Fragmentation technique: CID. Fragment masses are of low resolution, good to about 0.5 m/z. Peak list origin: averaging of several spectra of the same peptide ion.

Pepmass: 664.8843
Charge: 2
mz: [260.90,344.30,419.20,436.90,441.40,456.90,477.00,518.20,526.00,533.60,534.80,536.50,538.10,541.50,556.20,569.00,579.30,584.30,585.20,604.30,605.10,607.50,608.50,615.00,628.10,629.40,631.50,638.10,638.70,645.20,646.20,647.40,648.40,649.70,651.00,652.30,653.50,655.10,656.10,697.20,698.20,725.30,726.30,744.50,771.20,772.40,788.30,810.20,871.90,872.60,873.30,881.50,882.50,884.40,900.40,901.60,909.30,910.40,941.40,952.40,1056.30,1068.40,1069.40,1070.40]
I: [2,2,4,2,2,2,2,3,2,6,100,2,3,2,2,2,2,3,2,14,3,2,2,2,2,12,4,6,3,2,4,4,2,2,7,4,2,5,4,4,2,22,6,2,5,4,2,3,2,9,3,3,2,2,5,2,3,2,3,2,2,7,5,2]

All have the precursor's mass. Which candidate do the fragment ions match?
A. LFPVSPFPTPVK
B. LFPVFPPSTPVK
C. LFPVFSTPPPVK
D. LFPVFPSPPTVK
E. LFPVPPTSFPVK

Candidate D, LFPVFPSPPTVK. A count of matched b and y ions gives 10 for A, 10 for B, 10 for C, 12 for D and 8 for E.

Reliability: almost certain
Marked peaks: 725.30 is y7, 872.60 is y8, 1068.40 is y10, 534.80 is y10 2+, 604.30 is b5, 788.30 is b7, 726.30 is y7 M+1, 1069.40 is y10 M+1